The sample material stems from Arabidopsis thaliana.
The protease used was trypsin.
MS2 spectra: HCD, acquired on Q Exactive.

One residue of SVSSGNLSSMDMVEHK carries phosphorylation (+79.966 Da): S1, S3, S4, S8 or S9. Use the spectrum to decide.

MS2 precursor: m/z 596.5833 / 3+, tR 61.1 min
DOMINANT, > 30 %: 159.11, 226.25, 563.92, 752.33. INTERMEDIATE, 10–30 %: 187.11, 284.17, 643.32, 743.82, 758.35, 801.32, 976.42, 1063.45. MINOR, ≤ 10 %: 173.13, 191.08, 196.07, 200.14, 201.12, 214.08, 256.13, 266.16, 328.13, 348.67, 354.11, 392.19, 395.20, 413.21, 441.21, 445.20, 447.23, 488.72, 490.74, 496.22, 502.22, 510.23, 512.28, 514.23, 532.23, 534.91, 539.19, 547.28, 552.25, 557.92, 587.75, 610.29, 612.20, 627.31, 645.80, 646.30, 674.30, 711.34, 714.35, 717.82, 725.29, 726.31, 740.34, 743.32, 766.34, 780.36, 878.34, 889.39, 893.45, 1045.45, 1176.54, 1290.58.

The modification lies on S3, hence SVS[Phospho]SGNLSSMDMVEHK. With the modification on S3 there is a fit to b3 at 354.11 and y13²⁺ at 717.82; with it on S4 there is not. On the basis of b2 at 187.11 and y14²⁺ at 801.32, the site that fits is S3, not S1. Checked against y12²⁺ at 674.30, y13²⁺ at 717.82 and y9 at 1063.45: S3 fits, no fit for S8.

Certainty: near certain, 98%
Fragment annotation: y2 = 284.17, y3 = 413.21, y4 = 512.28, y5 = 643.32, y6 = 758.35, y7 = 889.39, y7²⁺ = 445.20, y8 = 976.42, y8²⁺ = 488.72, y9 = 1063.45, y9²⁺ = 532.23, y10 = 1176.54, y11 = 1290.58, y11²⁺ = 645.80, y12²⁺ = 674.30, y13²⁺ = 717.82, y14²⁺ = 801.32, b2 = 187.11, b3 = 354.11, b6 = 612.20, b7 = 725.29, y2-H2O = 266.16, y3-H2O = 395.20, y6-H2O = 740.34, y9-H2O = 1045.45, y14-H3PO4²⁺ = 752.33, b3-H3PO4 = 256.13, b6-H3PO4 = 514.23, b7-H3PO4 = 627.31, b8-H3PO4 = 714.35, a2 = 159.11, prec-H3PO4³⁺ = 563.92, int(LS-CO) = 173.13, int(LS) = 201.12, y11²⁺ 13C = 646.30